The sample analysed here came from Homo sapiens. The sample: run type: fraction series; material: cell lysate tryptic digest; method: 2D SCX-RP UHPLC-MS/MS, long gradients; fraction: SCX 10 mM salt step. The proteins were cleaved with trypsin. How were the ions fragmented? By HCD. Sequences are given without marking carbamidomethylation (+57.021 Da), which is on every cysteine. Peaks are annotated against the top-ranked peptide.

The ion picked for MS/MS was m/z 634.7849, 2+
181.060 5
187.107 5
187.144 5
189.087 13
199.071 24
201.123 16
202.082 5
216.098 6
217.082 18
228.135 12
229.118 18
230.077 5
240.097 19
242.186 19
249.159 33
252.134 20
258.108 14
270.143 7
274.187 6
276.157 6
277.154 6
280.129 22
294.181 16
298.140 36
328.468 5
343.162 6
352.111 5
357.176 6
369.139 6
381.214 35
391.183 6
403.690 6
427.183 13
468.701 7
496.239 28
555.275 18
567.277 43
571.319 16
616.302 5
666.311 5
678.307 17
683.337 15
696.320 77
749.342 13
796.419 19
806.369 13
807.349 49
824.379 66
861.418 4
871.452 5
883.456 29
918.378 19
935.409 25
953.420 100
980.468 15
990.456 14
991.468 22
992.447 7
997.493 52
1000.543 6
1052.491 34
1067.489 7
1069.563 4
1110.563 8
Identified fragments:
int. SV: 187.107
a2: 189.087
b2-H2O: 199.071
int. VE-CO: 201.123
b2: 217.082
int. VE: 229.118
int. EQ-H2O: 240.097
int. EQ: 258.108
y2-NH3: 277.154
y2: 294.181
b3-H2O: 298.140
int. VEQ: 357.176
y3: 381.214
y7-H2O²⁺: 403.690
b4-H2O: 427.183
y8-NH3²⁺: 468.701
y4: 496.239
y5: 567.277
y6-H2O: 678.307
y6: 696.320
y7-H2O: 806.369
y7-NH3: 807.349
y7: 824.379
y8-H2O: 935.409
y8: 953.420
y9: 1052.491
Possible sequences:
  ESVEQQ(deam)ADSFK (prob. 0.99)
Modifications: deamidation on Q6; Molecular formula: C53H81N13O23; Calculated monoisotopic mass: 1267.5568 Da; Mass error: -1.2 ppm; Share of listed intensity explained: 60%; Protein: Dynamin-like GTPase OPA1, mitochondrial (OPA1, O60313); Location: 558-568; Species: Homo sapiens; Measured neutral mass: 1267.555 Da; Stretches of unproven order: E1-S2, F10-K11